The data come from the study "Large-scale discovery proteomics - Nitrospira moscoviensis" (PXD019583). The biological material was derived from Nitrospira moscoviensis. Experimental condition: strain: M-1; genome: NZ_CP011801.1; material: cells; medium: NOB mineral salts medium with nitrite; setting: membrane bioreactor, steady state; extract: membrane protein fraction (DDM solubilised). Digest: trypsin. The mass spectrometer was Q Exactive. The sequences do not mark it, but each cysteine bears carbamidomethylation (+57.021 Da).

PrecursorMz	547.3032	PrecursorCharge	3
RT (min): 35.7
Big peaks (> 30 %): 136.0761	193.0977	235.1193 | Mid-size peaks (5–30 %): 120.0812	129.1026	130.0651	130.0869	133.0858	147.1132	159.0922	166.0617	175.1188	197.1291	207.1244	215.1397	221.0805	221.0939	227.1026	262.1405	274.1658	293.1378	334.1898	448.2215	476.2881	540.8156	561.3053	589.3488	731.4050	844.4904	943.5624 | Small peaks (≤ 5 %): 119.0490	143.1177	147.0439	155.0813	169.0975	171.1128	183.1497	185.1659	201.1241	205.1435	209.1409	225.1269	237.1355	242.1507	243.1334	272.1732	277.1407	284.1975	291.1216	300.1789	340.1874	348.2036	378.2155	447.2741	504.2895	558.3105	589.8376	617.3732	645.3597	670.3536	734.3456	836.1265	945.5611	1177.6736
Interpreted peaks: 147.1132 = y1 +K, 262.1405 = y2 +D, 448.2215 = y3 +W, 561.3053 = y4 +L, 731.4050 = y6 +GL, 844.4904 = y7 +I, 943.5624 = y8 +V, 540.8156 = y9++ +H, 1177.6736 = y10 +P, 589.3488 = y10++, 221.0939 = b2 +GY, 129.1026 = y1-H2O, 130.0869 = y1-NH3, 193.0977 = a2, 143.1177 = internal-IG-CO, 171.1128 = internal-IG, 207.1244 = internal-PH-CO, 209.1409 = internal-HV-CO, 215.1397 = internal-EI-CO, 235.1193 = internal-PH, 237.1355 = internal-HV, 243.1334 = internal-EI, 284.1975 = internal-IGL, 334.1898 = internal-PHV, 340.1874 = internal-EIP, 348.2036 = internal-IPH, 447.2741 = internal-IPHV, 136.0761 = Imm-Y, 159.0922 = Imm-W
Candidate sequences:
1. GYEIPHVIGLLWDK: 0.99
Mods: none; Molecular formula: C79H118N18O20; Mass error: +6.6 ppm; Intensity explained: 71%; Cleavages seen: 10 of 13; From protein: ATP citrate lyase, alpha subunit (aclA, A0A0K2G940); Protein positions: 381-394